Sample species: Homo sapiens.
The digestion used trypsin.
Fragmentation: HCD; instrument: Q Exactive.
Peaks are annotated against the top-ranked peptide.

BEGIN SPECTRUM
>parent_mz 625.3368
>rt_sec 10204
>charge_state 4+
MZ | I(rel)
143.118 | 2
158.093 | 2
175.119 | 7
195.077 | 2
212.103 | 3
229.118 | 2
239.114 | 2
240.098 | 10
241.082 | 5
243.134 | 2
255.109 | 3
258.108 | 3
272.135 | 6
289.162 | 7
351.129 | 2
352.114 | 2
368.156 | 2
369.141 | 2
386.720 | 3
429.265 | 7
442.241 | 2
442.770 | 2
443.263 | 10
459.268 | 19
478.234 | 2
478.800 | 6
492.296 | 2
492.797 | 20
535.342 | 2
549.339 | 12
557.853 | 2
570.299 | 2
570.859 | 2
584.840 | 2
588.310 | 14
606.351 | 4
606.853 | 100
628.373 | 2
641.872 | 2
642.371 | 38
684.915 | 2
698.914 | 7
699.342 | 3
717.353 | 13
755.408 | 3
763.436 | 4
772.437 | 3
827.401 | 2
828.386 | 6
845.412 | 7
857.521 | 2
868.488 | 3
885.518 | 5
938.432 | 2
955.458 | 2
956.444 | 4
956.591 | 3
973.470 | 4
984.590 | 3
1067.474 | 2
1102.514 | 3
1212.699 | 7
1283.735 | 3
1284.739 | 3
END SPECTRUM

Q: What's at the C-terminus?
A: Arginine, written R.

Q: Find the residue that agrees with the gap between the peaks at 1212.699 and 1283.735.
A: The peaks are 71.036 apart, matching alanine (A) with residue mass 71.037.

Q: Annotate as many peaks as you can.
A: 158.093: y1-NH3, 175.119: y1, 229.118: internal-LD, 240.098: internal-EQ-H2O, 243.134: internal-LE, 258.108: internal-EQ, 272.135: y2-NH3, 289.162: y2, 386.720: b5(2+), 442.241: y4-NH3, 443.263: b6(2+), 459.268: y4, 478.234: y8-H2O(2+), 492.797: b7(2+), 549.339: b8(2+), 570.299: y5-H2O, 588.310: y5, 606.853: b9(2+), 642.371: b10(2+), 698.914: b11(2+), 699.342: y6-H2O, 717.353: y6, 755.408: b5-NH3, 763.436: b12(2+), 772.437: b5, 827.401: y7-H2O, 828.386: y7-NH3, 845.412: y7, 857.521: a6, 868.488: b6-NH3, 885.518: b6, 955.458: y8-H2O, 956.444: y8-NH3, 956.591: a7, 973.470: y8, 984.590: b7, 1102.514: y9, 1212.699: b9, 1283.735: b10, 1284.739: b10 iso1

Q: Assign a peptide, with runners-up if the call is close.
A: {"(+229.16)-RTPMGIVLDALEQQEEGINR": 0.99}

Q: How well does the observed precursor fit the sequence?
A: Theory gives m/z 625.3363; the error is then +0.8 ppm.

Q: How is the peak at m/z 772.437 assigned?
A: m/z 772.437 = b5; the first 5 residues (RTPMG), charge 1+.

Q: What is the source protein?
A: PRA1 family protein 3 (ARL6IP5, O75915), residues 159 to 178.